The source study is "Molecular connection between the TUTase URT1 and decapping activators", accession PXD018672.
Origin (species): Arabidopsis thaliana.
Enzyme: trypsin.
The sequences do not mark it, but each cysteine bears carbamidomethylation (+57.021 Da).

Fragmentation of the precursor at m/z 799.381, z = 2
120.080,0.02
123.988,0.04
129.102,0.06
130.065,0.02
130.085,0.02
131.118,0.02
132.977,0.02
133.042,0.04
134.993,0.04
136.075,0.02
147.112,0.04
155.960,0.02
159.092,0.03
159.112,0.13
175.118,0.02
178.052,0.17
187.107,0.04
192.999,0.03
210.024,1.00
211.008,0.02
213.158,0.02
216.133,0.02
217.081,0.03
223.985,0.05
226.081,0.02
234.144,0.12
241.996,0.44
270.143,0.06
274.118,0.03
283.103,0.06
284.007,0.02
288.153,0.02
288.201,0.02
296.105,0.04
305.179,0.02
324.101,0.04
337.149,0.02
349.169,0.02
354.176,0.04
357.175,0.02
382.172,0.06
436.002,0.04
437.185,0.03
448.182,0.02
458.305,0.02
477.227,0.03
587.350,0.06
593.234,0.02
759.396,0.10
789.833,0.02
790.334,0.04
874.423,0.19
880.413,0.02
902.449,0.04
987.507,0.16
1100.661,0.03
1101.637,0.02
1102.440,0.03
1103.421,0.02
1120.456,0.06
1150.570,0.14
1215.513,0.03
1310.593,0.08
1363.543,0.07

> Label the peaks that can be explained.
* 175.118 = y1+ +R
* 288.201 = y2+ +L
* 458.305 = y4+ +GI
* 587.350 = y5+ +E
* 759.396 = y7+ +GD
* 874.423 = y8+ +D
* 987.507 = y9+ +I
* 1150.570 = y10+ +Y
* 1310.593 = y11+ +C
* 288.153 = b3+ +SSI
* 448.182 = b4+ +C
* 270.143 = b3-H2O+
* 593.234 = b5-H2O+
* 437.185 = int. ICY
* 133.042 = imm(C(cam))
* 136.075 = imm(Y)

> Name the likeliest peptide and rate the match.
{"SSICYIDGDEGILR": "confident"}

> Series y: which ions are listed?
y1, y2, y4, y5, y7, y8, y9, y10 and y11.

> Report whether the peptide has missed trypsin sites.
Count: 0.

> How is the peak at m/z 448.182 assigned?
The signal at m/z 448.182 corresponds to b4+, namely the first 4 residues (SSIC), charge 1+.